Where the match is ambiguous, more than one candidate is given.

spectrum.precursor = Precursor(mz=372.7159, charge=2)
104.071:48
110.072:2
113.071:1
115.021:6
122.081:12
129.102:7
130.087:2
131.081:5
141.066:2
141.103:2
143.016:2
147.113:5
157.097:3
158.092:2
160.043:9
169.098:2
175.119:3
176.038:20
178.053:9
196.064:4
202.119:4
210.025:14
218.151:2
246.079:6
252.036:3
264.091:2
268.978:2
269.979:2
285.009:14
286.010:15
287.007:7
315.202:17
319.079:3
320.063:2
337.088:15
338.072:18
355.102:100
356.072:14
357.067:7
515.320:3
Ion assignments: [(129.10, "y1-H2O"), (130.09, "y1-NH3"), (147.11, "y1"), (202.12, "a2"), (218.15, "y2"), (315.20, "y3"), (515.32, "y5")]
Match: QTTVPAK
Assignment confidence: 0.90
Alternative assignments: none found
Mods: none; Formula: C32H57N9O11; Calculated monoisotopic mass: 743.4178 Da; Error: -0.7 ppm; Explained intensity: 10%; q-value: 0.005; Neutral mass: 743.417 Da; Residues the ladder does not order: Q1-T2, T3-V4

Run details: Digestion enzyme: trypsin. The instrument used was Q Exactive HF-X.